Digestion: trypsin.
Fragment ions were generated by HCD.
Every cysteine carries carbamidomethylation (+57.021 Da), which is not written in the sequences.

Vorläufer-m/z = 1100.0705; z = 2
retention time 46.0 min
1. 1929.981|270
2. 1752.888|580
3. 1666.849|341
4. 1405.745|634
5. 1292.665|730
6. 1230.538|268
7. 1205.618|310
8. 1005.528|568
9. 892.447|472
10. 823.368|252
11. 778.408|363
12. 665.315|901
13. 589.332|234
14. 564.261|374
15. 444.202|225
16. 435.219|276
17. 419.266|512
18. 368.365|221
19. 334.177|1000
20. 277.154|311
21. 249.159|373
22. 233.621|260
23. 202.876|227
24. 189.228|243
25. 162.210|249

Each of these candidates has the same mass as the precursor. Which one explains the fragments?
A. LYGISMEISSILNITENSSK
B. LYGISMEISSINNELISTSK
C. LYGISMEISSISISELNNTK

Answer A: LYGISMEISSILNITENSSK.

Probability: 99%
Fragment assignments:
334.177: b3
665.315: y6
1292.665: y12
1405.745: y13
1752.888: y16
1005.528: y9
892.447: y8
564.261: y5
249.159: a2
778.408: y7
277.154: b2
1205.618: y11
435.219: y4